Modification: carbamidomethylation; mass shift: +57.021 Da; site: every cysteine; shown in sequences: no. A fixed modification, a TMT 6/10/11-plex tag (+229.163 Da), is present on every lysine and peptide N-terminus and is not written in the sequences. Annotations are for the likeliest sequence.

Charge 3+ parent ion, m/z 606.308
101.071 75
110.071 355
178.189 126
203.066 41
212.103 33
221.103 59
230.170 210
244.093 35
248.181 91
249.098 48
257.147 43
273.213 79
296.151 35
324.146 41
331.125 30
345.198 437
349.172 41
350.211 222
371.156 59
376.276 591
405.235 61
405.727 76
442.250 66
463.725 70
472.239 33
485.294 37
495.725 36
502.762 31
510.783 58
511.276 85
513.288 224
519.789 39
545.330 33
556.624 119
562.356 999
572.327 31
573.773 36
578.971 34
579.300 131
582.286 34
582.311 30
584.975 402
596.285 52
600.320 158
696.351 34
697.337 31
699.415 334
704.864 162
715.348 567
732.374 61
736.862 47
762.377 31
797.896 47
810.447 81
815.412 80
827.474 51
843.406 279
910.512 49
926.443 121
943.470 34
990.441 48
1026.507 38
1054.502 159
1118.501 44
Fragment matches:
376.276: y1
562.356: y2
699.415: y3
350.211: y3++
827.474: y4
736.862: y10++
345.198: b1
442.250: b2
513.288: b3
600.320: b4
715.348: b5
843.406: b6
990.441: b7
1118.501: b8
545.330: y2-NH3
810.447: y4-NH3
405.727: y4-NH3++
910.512: y5-CH4SO
704.864: y10-CH4SO++
582.311: b4-H2O
697.337: b5-H2O
926.443: b7-CH4SO
1054.502: b8-CH4SO
485.294: a3
572.327: a4
815.412: a6
584.975: prec-CH4SO+++
203.066: internal SD
244.093: internal DQ
296.151: internal HW-CO
324.146: internal HW
331.125: internal SDQ
371.156: internal PASD
101.071: Q immonium
110.071: H immonium
230.170: whole tag
Interpretation: DPASDQM[Oxidation]QHWK
Reliability: firm, 99%
Also possible: nothing close
PTMs: oxidation on M7
Monoisotopic mass: 1815.8980 Da
Explained intensity: 80%
Backbone bonds with an ion: 10 of 10
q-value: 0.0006

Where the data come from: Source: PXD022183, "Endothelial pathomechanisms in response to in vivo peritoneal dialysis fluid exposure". Organism: Homo sapiens. The peptides result from digestion with trypsin. Acquired on Q Exactive with HCD.